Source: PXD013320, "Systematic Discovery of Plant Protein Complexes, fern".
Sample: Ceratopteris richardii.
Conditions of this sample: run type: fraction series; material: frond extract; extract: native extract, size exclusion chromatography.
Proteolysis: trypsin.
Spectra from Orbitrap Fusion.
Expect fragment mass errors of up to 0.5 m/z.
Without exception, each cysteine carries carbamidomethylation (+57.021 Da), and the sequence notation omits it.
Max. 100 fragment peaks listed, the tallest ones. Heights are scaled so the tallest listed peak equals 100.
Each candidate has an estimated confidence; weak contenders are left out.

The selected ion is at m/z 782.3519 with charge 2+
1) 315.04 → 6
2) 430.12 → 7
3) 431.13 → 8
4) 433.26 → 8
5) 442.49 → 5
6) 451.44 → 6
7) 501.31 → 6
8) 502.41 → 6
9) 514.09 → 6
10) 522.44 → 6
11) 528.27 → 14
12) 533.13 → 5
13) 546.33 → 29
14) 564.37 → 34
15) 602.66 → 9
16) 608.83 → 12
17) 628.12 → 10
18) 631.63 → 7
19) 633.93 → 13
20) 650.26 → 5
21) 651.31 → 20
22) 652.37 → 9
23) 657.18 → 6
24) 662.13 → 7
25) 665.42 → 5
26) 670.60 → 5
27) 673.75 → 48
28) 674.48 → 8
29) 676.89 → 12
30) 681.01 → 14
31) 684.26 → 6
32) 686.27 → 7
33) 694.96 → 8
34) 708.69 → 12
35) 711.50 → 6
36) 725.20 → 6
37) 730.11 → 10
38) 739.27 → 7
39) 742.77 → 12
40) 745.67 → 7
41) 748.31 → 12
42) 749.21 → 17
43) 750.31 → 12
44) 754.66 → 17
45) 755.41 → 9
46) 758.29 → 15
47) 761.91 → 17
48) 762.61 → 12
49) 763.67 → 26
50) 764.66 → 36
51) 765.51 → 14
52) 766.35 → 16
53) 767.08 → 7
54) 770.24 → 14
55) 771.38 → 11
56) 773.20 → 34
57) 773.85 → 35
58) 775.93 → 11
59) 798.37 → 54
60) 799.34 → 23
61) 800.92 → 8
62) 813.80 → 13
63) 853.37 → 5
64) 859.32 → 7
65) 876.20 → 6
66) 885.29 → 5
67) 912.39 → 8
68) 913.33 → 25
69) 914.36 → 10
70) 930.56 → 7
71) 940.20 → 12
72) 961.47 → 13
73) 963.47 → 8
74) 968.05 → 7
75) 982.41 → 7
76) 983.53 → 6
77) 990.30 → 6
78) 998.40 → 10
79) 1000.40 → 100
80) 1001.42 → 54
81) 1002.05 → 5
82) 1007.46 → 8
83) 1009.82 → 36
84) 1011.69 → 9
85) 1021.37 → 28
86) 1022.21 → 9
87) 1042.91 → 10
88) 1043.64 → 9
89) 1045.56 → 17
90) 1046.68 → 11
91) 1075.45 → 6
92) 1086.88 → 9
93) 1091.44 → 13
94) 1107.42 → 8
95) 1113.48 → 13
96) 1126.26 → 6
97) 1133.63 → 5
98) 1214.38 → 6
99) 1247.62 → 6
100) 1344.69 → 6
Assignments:
* 798.37 = y6
* 913.33 = y7 +D
* 1000.40 = y8 +S
* 1113.48 = y9 +L
* 665.42 = y11(2+) +DT
* 564.37 = b5
* 651.31 = b6 +S
* 766.35 = b7 +D
* 684.26 = y5-NH3
* 982.41 = y8-H2O
* 433.26 = b4-H2O
* 546.33 = b5-H2O
* 748.31 = b7-H2O
* 1107.42 = b10-H2O
* 773.20 = prec-H2O(2+)
* 652.37 = b6 isotope
* 799.34 = y6 isotope
* 914.36 = y7 isotope
* 1001.42 = y8 isotope
Best candidate: SFDTLSDPDFYTR
Estimated probability: 0.99
Chemical formula: C70H98N16O25 | Monoisotopic mass: 1562.6889 Da | Mass error: +0.2 ppm | Matched intensity: 35% | Source protein: Phosphoinositide phospholipase C (KP509_05G054300, A0A8T2UNS7) | Protein's organism: Ceratopteris richardii | Measured neutral mass: 1562.689 Da